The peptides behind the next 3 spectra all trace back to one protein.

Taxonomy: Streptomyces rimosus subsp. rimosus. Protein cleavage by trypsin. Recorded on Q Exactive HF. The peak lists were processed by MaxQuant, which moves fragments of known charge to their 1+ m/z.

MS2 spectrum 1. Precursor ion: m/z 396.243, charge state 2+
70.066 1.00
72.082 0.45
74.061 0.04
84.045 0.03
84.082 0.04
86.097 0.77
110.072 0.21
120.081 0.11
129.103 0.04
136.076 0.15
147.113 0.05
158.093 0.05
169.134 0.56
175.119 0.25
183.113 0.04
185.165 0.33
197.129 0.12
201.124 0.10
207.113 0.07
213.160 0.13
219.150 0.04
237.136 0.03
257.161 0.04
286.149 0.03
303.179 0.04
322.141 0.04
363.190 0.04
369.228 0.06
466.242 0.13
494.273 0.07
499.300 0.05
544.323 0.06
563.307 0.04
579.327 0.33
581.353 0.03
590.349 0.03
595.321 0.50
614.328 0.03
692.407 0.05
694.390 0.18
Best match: VILYGAR
ID confidence: 0.98
Annotation:
86.097	immonium L/I
72.082	immonium V
185.165	a(2)
579.327	y(5)
175.119	y(1)
136.076	immonium Y
466.242	y(4)
213.160	b(2)
158.093	y(1)-NH3
692.407	y(6)
303.179	y(3)
286.149	y(3)-NH3

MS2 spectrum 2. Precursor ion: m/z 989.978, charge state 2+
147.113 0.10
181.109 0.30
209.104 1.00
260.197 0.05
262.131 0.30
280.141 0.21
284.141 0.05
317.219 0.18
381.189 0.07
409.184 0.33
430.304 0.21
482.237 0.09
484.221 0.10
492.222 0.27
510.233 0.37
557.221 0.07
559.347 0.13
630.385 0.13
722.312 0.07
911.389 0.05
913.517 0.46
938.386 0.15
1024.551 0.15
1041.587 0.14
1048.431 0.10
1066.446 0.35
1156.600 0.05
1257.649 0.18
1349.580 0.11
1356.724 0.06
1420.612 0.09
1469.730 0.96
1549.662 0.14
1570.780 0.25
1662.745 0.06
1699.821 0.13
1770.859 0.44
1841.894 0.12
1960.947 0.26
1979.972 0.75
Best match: HAAETPDTDQPWAELGLK
ID confidence: 0.99
Annotation:
209.104	b(2)
1469.730	y(13)
913.517	y(8)
1770.859	y(16)
510.233	b(5)
1066.446	b(10)
409.184	b(4)
262.131	b(3)-H2O
181.109	a(2)
492.222	b(5)-H2O
1570.780	y(14)
280.141	b(3)
430.304	y(4)
1257.649	y(11)
317.219	y(3)
938.386	b(9)
1024.551	y(9)-NH3
1549.662	b(14)
630.385	y(6)
559.347	y(5)
1699.821	y(15)
1841.894	y(17)
1349.580	b(12)
484.221	internal PWAE
1048.431	b(10)-H2O
147.113	y(1)
1420.612	b(13)
482.237	a(5)
722.312	b(7)
381.189	a(4)
557.221	internal PDTDQ
1662.745	b(15)
1156.600	y(10)
260.197	y(2)
284.141	internal PW

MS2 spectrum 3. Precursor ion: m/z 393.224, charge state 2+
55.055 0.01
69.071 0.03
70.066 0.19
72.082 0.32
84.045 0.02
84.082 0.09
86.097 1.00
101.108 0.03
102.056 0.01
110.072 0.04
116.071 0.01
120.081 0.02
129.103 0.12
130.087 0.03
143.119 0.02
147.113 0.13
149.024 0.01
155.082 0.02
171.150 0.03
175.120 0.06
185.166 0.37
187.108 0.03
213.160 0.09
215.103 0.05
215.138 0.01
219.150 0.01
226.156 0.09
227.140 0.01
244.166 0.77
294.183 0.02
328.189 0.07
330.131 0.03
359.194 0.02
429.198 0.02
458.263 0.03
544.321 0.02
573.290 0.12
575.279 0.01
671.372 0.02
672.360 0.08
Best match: IVDVDPK
ID confidence: 0.99
Annotation:
86.097	immonium L/I
244.166	y(2)
185.166	a(2)
72.082	immonium V
70.066	immonium P
147.113	y(1)
573.290	y(5)
129.103	y(1)-H2O
213.160	b(2)
226.156	y(2)-H2O
84.082	immonium K-NH3
672.360	y(6)
328.189	b(3)
215.103	internal VD
187.108	internal VD-CO
458.263	y(4)
101.108	immonium K
130.087	y(1)-NH3
330.131	internal DVD
359.194	y(3)
429.198	internal VDVD
227.140	y(2)-NH3

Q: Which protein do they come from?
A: Phosphoribosylformylglycinamidine synthase subunit PurL (purL, A0ABY3Z3V4).

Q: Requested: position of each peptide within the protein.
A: HAAETPDTDQPWAELGLK (8-25), VILYGAR (215-221), IVDVDPK (371-377).

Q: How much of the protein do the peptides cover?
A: The protein has 749 residues and they cover 32 of them (4%).